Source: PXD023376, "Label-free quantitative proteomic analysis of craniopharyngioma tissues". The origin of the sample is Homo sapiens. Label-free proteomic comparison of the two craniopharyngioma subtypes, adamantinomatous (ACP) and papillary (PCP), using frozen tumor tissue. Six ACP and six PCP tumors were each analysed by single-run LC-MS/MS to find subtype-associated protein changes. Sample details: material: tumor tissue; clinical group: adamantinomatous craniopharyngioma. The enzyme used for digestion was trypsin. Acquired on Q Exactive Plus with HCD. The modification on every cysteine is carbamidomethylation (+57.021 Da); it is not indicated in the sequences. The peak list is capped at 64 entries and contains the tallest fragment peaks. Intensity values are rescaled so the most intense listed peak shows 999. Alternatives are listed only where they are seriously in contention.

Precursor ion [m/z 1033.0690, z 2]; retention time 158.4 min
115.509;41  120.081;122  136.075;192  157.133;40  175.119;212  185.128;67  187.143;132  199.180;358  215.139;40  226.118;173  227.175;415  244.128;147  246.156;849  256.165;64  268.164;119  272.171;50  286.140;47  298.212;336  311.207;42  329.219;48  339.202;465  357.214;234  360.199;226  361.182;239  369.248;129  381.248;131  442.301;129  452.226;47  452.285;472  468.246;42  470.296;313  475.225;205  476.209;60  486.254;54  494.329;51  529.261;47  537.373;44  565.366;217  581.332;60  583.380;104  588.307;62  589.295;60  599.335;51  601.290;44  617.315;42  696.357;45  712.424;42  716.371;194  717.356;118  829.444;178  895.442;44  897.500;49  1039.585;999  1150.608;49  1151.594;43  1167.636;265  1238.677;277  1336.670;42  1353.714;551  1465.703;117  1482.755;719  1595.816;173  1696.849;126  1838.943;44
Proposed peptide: IIAATIEN(deam)AQPILQIDNAR (confidence 98%)
Formula: C90H153N25O30
Theoretical neutral mass: 2064.1215 Da
Precursor error: +0.9 ppm
Protein match: Keratin, type I cytoskeletal 16 (KRT16, P08779)
Protein positions: 178-196
Measured neutral mass: 2064.123 Da
Order not shown by the fragments: P11-I12
Peak assignments: internal-IA-CO at 157.133 | y1 at 175.119 | internal-IA at 185.128 | internal-TI-CO at 187.143 | a2 at 199.180 | internal-TI at 215.139 | internal-QP at 226.118 | b2 at 227.175 | internal-AAT at 244.128 | y2 at 246.156 | internal-IAA at 256.165 | b3 at 298.212 | internal-QPI at 339.202 | internal-IAAT at 357.214 | y3 at 360.199 | b4 at 369.248 | a5 at 442.301 | b5-H2O at 452.285 | b5 at 470.296 | y4 at 475.225 | b6-H2O at 565.366 | b6 at 583.380 | y5 at 588.307 | b7 at 712.424 | y6 at 716.371 | y7 at 829.444 | y9 at 1039.585 | y10-NH3 at 1150.608 | y10 at 1167.636 | y11 at 1238.677 | y12-NH3 at 1336.670 | y12 at 1353.714 | y13 at 1482.755 | y14 at 1595.816 | y17 at 1838.943